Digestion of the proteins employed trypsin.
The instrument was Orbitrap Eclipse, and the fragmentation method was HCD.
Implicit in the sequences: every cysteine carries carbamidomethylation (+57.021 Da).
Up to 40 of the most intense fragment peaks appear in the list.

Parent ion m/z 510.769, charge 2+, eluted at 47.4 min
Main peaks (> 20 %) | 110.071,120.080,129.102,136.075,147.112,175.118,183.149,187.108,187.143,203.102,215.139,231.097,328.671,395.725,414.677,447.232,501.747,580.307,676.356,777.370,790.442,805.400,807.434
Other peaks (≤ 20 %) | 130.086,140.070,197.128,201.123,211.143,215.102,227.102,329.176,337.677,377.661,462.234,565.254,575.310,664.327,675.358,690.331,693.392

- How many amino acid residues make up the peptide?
  9 residues in total.

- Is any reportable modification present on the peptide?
  No, nothing to report.

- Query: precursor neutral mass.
  From (m/z − 1.00728) × 2 we get 1019.523 Da.

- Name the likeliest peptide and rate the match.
  TEPITGFQK
Conf.: 99%

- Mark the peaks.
    790.442 y7
  395.725 y7++
  203.102 a2
  129.102 y1-H2O
  580.307 y5
  231.097 b2
  147.112 y1
  120.080 F immonium
  693.392 y6
  462.234 y4-NH3
  130.086 y1-NH3

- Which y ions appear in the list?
  y1, y5, y6 and y7.

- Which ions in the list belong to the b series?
  b2.

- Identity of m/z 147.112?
  It is y1 at m/z 147.112: the last residue (K), charge 1+.

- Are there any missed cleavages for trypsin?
  The peptide contains none.